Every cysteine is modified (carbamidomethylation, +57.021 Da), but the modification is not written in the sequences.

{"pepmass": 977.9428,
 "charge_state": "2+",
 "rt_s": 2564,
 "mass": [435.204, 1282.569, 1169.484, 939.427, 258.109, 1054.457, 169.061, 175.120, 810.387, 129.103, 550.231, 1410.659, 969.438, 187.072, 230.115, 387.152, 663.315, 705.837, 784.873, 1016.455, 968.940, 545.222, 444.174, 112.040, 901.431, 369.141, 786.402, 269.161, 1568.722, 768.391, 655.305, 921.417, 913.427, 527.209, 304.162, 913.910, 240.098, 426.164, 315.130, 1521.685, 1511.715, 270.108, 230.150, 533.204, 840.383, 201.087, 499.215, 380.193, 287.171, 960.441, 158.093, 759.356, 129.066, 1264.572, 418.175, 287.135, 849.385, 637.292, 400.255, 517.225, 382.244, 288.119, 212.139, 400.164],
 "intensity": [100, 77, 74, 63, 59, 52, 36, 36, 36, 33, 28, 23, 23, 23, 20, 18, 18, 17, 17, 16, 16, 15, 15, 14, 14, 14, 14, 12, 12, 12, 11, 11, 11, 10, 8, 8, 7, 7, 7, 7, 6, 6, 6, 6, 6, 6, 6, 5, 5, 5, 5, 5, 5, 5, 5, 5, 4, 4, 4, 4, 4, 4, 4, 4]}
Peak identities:
y3: 435.204
y10: 1282.569
y9: 1169.484
y7: 939.427
b3: 258.109
y8: 1054.457
b2-H2O: 169.061
y1: 175.120
y6: 810.387
y4: 550.231
y11: 1410.659
precursor-NH3++: 969.438
b2: 187.072
a3: 230.115
b4: 387.152
y5: 663.315
y11++: 705.837
y13++: 784.873
b10: 1016.455
precursor-H2O++: 968.940
b6: 545.222
b5: 444.174
b9: 901.431
b4-H2O: 369.141
b8: 786.402
GTK-H2O internal: 269.161
y13: 1568.722
b8-H2O: 768.391
b7-H2O: 655.305
y7-H2O: 921.417
y16++: 913.427
b6-H2O: 527.209
y2: 304.162
b3-H2O: 240.098
b5-H2O: 426.164
GAEG internal: 315.130
y12: 1511.715
EGT-H2O internal: 270.108
TK internal: 230.150
y4-NH3: 533.204
y14-H2O++: 840.383
AE internal: 201.087
GTK internal: 287.171
y1-NH3: 158.093
GA internal: 129.066
y3-NH3: 418.175
y2-NH3: 287.135
y14++: 849.385
GTKL internal: 400.255
a6: 517.225
EGT internal: 288.119
TK-H2O internal: 212.139
Sequences that fit:
#1 (ac)-SGAEGTKLDDEFLDMER 0.99
Molecular formula: C81H127N21O33S; Precursor error: +4.3 ppm; Share of listed intensity explained: 91%; Backbone bonds with an ion: 16 of 16

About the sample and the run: Biological source: Homo sapiens. The peptide ions were fragmented by HCD.